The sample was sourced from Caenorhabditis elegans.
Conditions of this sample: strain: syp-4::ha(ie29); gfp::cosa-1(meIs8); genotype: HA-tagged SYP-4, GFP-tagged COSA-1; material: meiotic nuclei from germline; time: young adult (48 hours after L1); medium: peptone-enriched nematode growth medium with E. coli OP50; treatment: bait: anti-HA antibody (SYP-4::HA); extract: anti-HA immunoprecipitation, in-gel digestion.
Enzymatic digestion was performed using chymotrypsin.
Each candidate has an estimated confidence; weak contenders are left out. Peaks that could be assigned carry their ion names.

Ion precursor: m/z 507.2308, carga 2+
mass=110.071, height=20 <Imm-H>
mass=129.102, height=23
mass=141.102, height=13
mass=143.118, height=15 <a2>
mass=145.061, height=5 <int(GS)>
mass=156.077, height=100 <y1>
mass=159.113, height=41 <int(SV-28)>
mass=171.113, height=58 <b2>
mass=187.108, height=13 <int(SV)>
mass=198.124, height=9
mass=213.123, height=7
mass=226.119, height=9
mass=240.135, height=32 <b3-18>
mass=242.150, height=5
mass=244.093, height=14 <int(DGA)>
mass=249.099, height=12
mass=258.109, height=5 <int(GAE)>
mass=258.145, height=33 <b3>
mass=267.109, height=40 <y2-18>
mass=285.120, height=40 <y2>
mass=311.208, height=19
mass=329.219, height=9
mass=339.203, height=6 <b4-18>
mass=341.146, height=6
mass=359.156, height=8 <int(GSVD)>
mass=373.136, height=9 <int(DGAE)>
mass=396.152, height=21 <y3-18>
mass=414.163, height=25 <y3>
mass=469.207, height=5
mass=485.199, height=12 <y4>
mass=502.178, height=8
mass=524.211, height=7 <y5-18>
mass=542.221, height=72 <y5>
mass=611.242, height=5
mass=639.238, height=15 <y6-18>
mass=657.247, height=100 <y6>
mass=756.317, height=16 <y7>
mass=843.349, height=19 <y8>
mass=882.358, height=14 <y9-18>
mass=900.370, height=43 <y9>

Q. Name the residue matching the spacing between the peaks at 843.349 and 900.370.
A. A residue mass of 57.021, that of glycine (G), matches the observed gap of 57.021.

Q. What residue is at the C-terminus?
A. H = histidine.

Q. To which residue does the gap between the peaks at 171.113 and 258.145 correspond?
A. The gap comes to 87.032. The residue that fits is serine (S), residue mass 87.032.

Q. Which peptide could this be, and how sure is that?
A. LGSVDGAEEH, 0.99

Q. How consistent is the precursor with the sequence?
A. That is an error of +0.9 ppm, since the calculated m/z is 507.2304.

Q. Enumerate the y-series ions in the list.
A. y1, y2, y3, y4, y5, y6, y7, y8 and y9.